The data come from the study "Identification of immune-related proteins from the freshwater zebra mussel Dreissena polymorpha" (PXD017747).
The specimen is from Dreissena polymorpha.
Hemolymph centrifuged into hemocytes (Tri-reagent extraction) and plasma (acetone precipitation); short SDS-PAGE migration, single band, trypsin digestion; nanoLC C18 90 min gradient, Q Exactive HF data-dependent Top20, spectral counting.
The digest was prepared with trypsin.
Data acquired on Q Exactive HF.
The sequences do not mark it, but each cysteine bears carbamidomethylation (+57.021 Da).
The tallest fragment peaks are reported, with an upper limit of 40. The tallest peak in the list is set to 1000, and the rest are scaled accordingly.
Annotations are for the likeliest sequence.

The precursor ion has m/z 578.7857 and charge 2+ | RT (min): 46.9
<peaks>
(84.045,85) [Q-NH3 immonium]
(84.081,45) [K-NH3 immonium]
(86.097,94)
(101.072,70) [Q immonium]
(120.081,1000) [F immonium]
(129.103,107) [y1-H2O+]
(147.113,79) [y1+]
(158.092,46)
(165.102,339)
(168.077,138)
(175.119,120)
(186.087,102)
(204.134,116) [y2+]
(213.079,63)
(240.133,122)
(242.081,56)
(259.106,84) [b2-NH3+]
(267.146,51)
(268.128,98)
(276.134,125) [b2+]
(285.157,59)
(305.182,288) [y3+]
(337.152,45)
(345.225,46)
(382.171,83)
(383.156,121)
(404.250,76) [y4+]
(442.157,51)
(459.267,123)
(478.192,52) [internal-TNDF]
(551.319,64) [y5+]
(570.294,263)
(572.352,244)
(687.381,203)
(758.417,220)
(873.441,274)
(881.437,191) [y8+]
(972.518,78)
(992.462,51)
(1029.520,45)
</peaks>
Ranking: {"FQTNDFVTGK": 0.99}
Chemical formula: C52H77N13O17
Calculated mass: 1155.5560 Da
Share of listed intensity explained: 43%
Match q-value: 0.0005
Protein match: alpha-L-fucosidase (DPMN_005268, A0A9D4MPY1)
Protein positions: 174-183
Species: Dreissena polymorpha
Precursor neutral mass: 1155.557 Da
Order not shown by the fragments: F1-Q2, T3-D5
Probable second peptide in the scan: QGVDADINGLR, charge 2, m/z 579.30; its peaks: y1+ 175.119, b2+ 186.087, b3+ 285.157, y3+ 345.225, y4+ 459.267, y5+ 572.352, y6+ 687.381, y7+ 758.417, y8+ 873.441